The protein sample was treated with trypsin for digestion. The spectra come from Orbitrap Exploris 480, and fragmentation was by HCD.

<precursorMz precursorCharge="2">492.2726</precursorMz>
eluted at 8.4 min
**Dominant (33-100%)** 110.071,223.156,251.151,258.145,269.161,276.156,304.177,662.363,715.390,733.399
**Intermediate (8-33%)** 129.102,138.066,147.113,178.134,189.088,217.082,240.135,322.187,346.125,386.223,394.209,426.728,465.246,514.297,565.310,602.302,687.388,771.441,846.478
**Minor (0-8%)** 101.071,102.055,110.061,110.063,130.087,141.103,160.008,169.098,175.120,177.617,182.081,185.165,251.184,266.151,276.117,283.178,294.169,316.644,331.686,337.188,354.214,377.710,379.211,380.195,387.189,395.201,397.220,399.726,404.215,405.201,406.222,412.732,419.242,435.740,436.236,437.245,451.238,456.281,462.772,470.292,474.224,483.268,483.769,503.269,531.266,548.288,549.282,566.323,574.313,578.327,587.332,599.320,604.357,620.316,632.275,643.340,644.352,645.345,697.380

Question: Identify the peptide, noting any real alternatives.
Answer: HIAPPAQHL (confidence 0.90)

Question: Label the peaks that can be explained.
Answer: Imm-H 110.071 | a2 223.156 | y6 662.363 | b2 251.151 | y7 733.399 | b7 715.390 | y2 269.161 | b3-H2O 304.177 | y5 565.310 | int PPAQ 394.209 | b3 322.187 | y8 846.478 | b8 2+ 426.728 | int PPAQH 531.266 | b6 587.332 | y3-NH3 380.195 | y6 2+ 331.686 | y3-H2O 379.211 | Imm-Q 101.071 | int AP 169.098 | int APP 266.151 | y3 397.220 | b6 2+ 294.169 | y5-NH3 548.288 | b7-H2O 697.380 | int AP-CO 141.103 | int APPA 337.188 | b4 419.242 | precursor-H2O 2+ 483.268

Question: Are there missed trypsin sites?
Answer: The peptide contains none.

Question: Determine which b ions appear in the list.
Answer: b2, b3, b4, b6, b7 and b8.

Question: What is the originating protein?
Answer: 2Fe-2S iron-sulfur cluster binding domain-containing protein (SAMN02745219_03088, A0A1M6L940, Desulfofundulus thermosubterraneus), residues 181 to 189.